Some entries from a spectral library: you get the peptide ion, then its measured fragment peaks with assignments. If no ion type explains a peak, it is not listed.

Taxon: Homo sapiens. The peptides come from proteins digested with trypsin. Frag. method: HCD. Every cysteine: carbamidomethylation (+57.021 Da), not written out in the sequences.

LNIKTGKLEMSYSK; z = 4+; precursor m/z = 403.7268
129.103 [100] [y(1)-H2O+] 130.086 [18] [y(1)-NH3+]
136.076 [45] [Y immonium] 147.113 [27] [y(1)+]
186.124 [8] [int(GK)] 200.140 [74] [a(2)+]
211.108 [7] [b(2)-NH3+] 215.139 [5] [int(LE-CO)]
216.135 [16] [y(2)-H2O+] 228.135 [33] [b(2)+]
234.145 [43] [y(2)+] 242.187 [4] [int(IK)]
243.135 [5] [int(LE)] 341.219 [9] [b(3)+]
397.208 [20] [y(3)+] 415.268 [6] [int(KTGK)]
462.261 [6] [y(12)+++] 462.595 [6] [y(12)+++ isotope]
484.240 [45] [y(4)+] 500.269 [35] [y(13)+++]
521.765 [7] [y(9)++] 572.291 [40] [y(10)++]
615.283 [28] [y(5)+] 627.330 [9] [y(11)-H2O++]
636.339 [42] [y(11)++] 636.839 [48] [y(11)++ isotope]
744.323 [32] [y(6)+] 857.410 [17] [y(7)+]
1042.531 [9] [y(9)+] 1143.573 [7] [y(10)+]
Match confidence: 99%

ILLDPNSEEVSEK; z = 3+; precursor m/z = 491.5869
102.055 [57] [E immonium] 129.102 [78] [y(1)-H2O+]
130.086 [59] [y(1)-NH3+] 147.113 [98] [y(1)+]
189.087 [11] [int(SE-CO)] 199.071 [13] [int(SE-H2O)]
199.180 [100] [a(2)+] 201.123 [36] [int(LD-CO)]
212.103 [28] [int(PN)] 217.081 [15] [int(SE)]
227.176 [68] [b(2)+] 229.117 [26] [int(LD)]
258.143 [8] [y(2)-H2O+] 276.156 [14] [y(2)+]
342.201 [10] [int(LLD)] 363.186 [42] [y(3)+]
455.286 [30] [b(4)+] 462.254 [36] [y(4)+]
500.733 [26] [y(9)-H2O++] 501.225 [35] [y(9)-NH3++]
509.737 [25] [y(9)++] 591.297 [62] [y(5)+]
720.334 [11] [y(6)+] 807.367 [28] [y(7)+]
Match confidence: 99%

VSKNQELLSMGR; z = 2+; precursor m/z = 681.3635
159.112 [3] [a(2)+] 175.118 [7] [y(1)+]
187.107 [6] [b(2)+] 198.123 [8] [int(SK-H2O)]
216.134 [36] [int(SK)] 232.140 [11] [y(2)+]
243.108 [3] [int(NQ)] 297.192 [3] [b(3)-H2O+]
315.202 [8] [b(3)+] 363.181 [12] [y(3)+]
372.151 [6] [int(NQE)] 412.219 [8] [b(4)-NH3+]
429.244 [14] [b(4)+] 450.212 [45] [y(4)+]
458.233 [2] [int(SKNQ)] 557.305 [3] [b(5)+]
563.297 [37] [y(5)+] 579.803 [13] [y(10)-NH3++]
588.314 [53] [y(10)++] 622.820 [3] [y(11)-H2O++]
623.319 [12] [y(11)-NH3++] 631.828 [52] [y(11)++]
672.356 [9] [parent-H2O++] 672.851 [31] [parent-NH3++]
676.382 [39] [y(6)+] 799.427 [3] [b(7)+]
805.421 [45] [y(7)+] 916.457 [7] [y(8)-NH3+]
933.481 [53] [y(8)+] 1030.500 [14] [y(9)-NH3+]
1047.524 [100] [y(9)+] 1175.615 [9] [y(10)+]
1262.656 [3] [y(11)+]
Match confidence: 99%